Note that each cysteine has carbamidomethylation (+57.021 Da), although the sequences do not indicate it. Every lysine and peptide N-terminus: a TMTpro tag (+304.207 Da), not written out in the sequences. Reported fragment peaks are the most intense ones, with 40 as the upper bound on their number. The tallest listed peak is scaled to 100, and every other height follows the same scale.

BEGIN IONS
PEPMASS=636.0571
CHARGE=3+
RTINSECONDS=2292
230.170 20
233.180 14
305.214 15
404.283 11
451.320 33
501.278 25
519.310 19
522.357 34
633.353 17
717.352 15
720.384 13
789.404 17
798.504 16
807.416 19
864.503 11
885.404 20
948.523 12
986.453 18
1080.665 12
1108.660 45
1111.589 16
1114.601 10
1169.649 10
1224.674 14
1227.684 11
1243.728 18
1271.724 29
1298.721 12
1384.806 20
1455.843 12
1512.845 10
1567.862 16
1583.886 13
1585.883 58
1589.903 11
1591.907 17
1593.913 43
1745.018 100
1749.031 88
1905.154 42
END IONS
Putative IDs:
1. KNQEYIAK (99%)
Modifications: only the fixed ones; Molecular formula: C68[13C]21H147N15[15N]6O23; Precursor mass error: -0.6 ppm; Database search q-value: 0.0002; Measured neutral mass: 1905.149 Da; Residues the ladder does not order: N2-E4
Interpreted peaks:
whole tag	305.214
y1	451.320
y2	522.357
y4	798.504
a4	1080.665
b4	1108.660
y7	1169.649
a5	1243.728
b5	1271.724
b6	1384.806
b7	1455.843

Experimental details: Sample origin: Rattus norvegicus. Experimental condition: material: hippocampus; time: aged (70 weeks old at start); tmt mix: ethanol gavage and water gavage rats; fraction: 11. Protein cleavage by trypsin. The spectra were recorded on Q Exactive HF.